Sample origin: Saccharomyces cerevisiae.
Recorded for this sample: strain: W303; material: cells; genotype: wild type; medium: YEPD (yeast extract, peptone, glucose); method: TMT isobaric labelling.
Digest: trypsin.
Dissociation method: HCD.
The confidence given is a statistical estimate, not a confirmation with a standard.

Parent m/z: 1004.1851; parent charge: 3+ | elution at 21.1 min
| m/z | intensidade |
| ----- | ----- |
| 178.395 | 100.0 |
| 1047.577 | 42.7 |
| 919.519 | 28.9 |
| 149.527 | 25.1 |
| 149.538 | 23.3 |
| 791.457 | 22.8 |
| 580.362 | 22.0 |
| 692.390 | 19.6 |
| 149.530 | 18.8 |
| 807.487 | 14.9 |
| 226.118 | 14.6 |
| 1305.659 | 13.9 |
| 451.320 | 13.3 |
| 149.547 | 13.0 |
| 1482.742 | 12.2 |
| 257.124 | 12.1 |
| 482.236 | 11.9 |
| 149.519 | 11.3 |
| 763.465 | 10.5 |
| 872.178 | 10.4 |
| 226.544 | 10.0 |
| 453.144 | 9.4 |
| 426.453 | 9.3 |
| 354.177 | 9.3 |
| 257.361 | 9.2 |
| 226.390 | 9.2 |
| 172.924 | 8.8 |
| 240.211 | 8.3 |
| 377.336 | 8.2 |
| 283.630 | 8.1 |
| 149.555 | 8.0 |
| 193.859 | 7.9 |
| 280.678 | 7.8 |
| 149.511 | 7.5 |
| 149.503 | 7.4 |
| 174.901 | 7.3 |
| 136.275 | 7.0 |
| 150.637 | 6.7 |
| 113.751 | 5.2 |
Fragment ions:
451.320  y1+
580.362  y2+
807.487  y4+
1482.742  y10+
692.390  b4+
791.457  b5+
919.519  b6+
1047.577  b7+
1305.659  y9-CH4SO+
763.465  a5+
354.177  internal-QQP
482.236  internal-QQPQ
Interpretation: (tmtpro)-VSSNVQQPQQQLGDM(ox)ENNLEK(tmtpro)
Match probability: 90%
Mods: a TMTpro tag on the N-terminus, oxidation on M15 and a TMTpro tag on K21
Theoretical neutral mass: 3009.5323 Da
Precursor mass error: +0.4 ppm
Cleavages seen: 8 of 20
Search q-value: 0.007
Protein: Regulator of Ty1 transposition protein 102 (RTT102, P53330)
Species: Saccharomyces cerevisiae
Residues the ladder does not order: V1-N4, P8-Q11, L12-N17, N18-L19